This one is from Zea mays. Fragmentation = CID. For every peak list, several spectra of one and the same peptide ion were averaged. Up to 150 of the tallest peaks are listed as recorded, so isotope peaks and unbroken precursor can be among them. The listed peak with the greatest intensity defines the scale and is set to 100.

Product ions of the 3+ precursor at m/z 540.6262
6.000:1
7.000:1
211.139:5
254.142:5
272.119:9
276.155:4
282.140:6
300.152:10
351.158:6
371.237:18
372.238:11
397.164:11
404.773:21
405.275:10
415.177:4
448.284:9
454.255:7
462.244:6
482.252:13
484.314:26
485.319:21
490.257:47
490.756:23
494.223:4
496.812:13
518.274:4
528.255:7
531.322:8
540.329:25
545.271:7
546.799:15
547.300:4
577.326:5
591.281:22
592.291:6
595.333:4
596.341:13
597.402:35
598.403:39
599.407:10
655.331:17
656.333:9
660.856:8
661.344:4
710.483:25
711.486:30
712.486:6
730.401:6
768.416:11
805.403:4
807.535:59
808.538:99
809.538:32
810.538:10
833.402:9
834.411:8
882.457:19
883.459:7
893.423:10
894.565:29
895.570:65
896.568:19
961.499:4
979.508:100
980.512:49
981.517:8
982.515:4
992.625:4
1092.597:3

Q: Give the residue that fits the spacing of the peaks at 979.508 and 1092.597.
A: Here the gap is 113.089, a match for leucine or isoleucine (L/I) with its residue mass of 113.084.

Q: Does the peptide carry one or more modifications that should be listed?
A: Nope.

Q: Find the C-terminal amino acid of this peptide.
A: Lysine [K].

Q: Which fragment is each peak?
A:
| m/z | ion |
|---|---|
| 979.508 | y8 |
| 980.512 | y8 isotope |
| 490.257 | y8++ |
| 490.756 | y8++ isotope |
| 591.281 | int PNIHE |
| 882.457 | y7 |
| 655.331 | y5 |
| 546.799 | y9++ |
| 397.164 | b4-H2O |
| 768.416 | y6 |
| 300.152 | b3 |
| 656.333 | y5 isotope |
| 981.517 | y8 2nd isotope |
| 660.856 | y11++ |
| 883.459 | y7 isotope |
| 528.255 | b5 |
| 282.140 | b3-H2O |
| 592.291 | int PNIHE isotope |
| 462.244 | int PNIH |
| 494.223 | int NIHE |
| 415.177 | b4 |
| 547.300 | y9++ isotope |
| 982.515 | y8 3rd isotope |
| 518.274 | y4 |
| 276.155 | y2 |
| 961.499 | y8-H2O |
| 1092.597 | y9 |

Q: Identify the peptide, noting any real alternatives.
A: EVADIIPNIHEIEK, 0.99

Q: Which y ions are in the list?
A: y2, y4, y5, y6, y7, y8, y9 and y11.

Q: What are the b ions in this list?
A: b3, b4 and b5.

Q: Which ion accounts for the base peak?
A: The m/z 979.508 peak is y8, meaning the last 8 residues (PNIHEIEK), charge 1+.

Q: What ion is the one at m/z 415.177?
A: Ion b4 is the peak at m/z 415.177: the first 4 residues (EVAD), charge 1+.